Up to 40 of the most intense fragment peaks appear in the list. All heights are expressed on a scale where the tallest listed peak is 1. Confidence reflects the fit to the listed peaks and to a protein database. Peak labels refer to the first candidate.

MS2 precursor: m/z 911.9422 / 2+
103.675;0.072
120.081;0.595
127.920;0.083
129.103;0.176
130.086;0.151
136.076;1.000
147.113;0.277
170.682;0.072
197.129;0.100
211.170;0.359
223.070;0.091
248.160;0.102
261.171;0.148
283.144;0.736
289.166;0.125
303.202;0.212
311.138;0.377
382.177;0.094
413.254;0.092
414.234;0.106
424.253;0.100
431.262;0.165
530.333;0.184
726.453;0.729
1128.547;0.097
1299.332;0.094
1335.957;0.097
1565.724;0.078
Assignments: 147.113 -> y1+ +K, 303.202 -> y3+ +GV, 431.262 -> y4+ +Q, 530.333 -> y5+ +V, 726.453 -> y7+ +PV, 311.138 -> b2+ +YF, 382.177 -> b3+ +A, 129.103 -> y1-H2O+, 130.086 -> y1-NH3+, 413.254 -> y4-H2O+, 414.234 -> y4-NH3+, 283.144 -> a2+, 197.129 -> int. PV, 424.253 -> int. PVVQ, 120.081 -> imm. F, 136.076 -> imm. Y
Candidate: YFADGNNEWPVVQGVK
Confidence: 90%
PTMs: none | Chemical formula: C84H119N21O25 | Intensity explained: 78% | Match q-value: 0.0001 | Precursor neutral mass: 1821.870 Da | Order taken from the database: Y1-F2, D4-W9, P10-V11, G14-V15

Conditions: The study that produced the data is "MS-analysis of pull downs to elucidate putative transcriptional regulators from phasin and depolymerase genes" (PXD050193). Sample: Cupriavidus necator H16. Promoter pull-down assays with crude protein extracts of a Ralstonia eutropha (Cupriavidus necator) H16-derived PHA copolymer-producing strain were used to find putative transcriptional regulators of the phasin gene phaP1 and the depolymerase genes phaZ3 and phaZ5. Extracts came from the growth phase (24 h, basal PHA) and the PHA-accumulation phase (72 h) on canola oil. The sample: strain: Re2058/pCB113 (derived from H16); material: promoter pull-down eluate from crude protein extract; medium: mineral salts medium with canola oil and urea; treatment: promoter DNA pull-down. Proteins were cut into peptides with trypsin. Instrument of acquisition: Q Exactive HF. Where isotope peaks gave a fragment's charge, it was converted to its singly charged m/z.